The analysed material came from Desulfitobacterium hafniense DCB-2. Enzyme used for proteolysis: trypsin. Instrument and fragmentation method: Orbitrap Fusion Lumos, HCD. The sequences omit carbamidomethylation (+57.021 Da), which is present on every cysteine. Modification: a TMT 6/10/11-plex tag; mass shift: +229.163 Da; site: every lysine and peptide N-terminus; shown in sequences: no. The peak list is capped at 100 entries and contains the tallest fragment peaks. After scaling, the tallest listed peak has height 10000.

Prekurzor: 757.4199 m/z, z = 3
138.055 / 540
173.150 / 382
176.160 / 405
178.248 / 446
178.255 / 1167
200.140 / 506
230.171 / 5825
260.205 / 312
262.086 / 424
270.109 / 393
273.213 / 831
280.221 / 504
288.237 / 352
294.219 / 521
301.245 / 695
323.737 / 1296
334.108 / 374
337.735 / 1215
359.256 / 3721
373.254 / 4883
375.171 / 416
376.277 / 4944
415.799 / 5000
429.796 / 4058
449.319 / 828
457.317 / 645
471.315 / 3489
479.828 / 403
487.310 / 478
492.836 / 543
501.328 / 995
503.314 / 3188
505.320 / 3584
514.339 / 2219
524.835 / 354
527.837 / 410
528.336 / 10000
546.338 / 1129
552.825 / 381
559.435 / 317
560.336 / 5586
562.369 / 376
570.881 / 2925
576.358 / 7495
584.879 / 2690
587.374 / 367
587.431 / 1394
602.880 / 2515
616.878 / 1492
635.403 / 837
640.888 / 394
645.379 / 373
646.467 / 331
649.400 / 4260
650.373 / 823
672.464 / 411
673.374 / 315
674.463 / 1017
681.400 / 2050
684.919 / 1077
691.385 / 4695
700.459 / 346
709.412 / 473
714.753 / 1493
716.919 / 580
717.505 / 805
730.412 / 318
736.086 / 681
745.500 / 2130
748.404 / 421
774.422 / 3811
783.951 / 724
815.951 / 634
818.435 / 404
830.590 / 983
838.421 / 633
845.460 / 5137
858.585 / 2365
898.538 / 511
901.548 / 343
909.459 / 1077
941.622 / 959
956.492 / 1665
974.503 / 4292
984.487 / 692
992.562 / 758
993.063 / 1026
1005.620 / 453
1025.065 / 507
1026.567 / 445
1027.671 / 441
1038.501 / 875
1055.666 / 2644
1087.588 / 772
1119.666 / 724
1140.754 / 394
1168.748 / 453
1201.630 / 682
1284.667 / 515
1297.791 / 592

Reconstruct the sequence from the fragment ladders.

Precursor m/z 757.4199, charge 3+, neutral mass 2269.238 Da.

y series | from C-terminus | start H2O + H+ (19.018):
y1 376.277: +357.259 = K(+229.16)
y2 505.320: +129.043 = E
y3 576.358: +71.038 = A
y4 691.385: +115.027 = D
y5 838.421: +147.036 = M(+15.99)
y6 909.459: +71.038 = A
y7 1038.501: +129.042 = E
From the last y ion to the whole peptide (MH+): 1231.74 = unidentified residues

For the b series, read from the N-terminus and start from a proton (1.007):
b1 587.431: +586.424 = K(+229.16) with the terminal +229.16
b2 674.463: +87.032 = S
b3 745.500: +71.037 = A
b4 858.585: +113.085 = L/I
b5 1005.620: +147.035 = M(+15.99)
b6 1119.666: +114.046 = N

Given the precursor mass, the b ion at 1119.666 and the y ion at 1038.501 break bonds that are 113.09 apart: L/I

It matches KSAIM[Oxidation]NIEAM[Oxidation]DAEK, which is 2269.227 Da by calculation. The ladders do not distinguish L from I.

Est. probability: 99%
Marked peaks: [(230.171, "whole tag"), (294.219, "b1(2+)"), (334.108, "internal AM[Oxidation]D"), (337.735, "b2(2+)"), (373.254, "b3(2+)"), (375.171, "internal IM[Oxidation]N"), (376.277, "y1"), (429.796, "b4(2+)"), (487.310, "y2-H2O"), (503.314, "b5(2+)"), (505.320, "y2"), (559.435, "a1"), (560.336, "b6(2+)"), (576.358, "y3"), (587.431, "b1"), (616.878, "b7(2+)"), (646.467, "a2"), (673.374, "y4-H2O"), (674.463, "b2"), (681.400, "b8(2+)"), (691.385, "y4"), (716.919, "b9(2+)"), (717.505, "a3"), (736.086, "p-CH4SO(3+)"), (745.500, "b3"), (774.422, "y5-CH4SO"), (830.590, "a4"), (838.421, "y5"), (845.460, "y6-CH4SO"), (858.585, "b4"), (909.459, "y6"), (941.622, "b5-CH4SO"), (974.503, "y7-CH4SO"), (1005.620, "b5"), (1038.501, "y7"), (1055.666, "b6-CH4SO"), (1087.588, "y8-CH4SO"), (1119.666, "b6"), (1168.748, "b7-CH4SO"), (1201.630, "y9-CH4SO"), (1297.791, "b8-CH4SO")]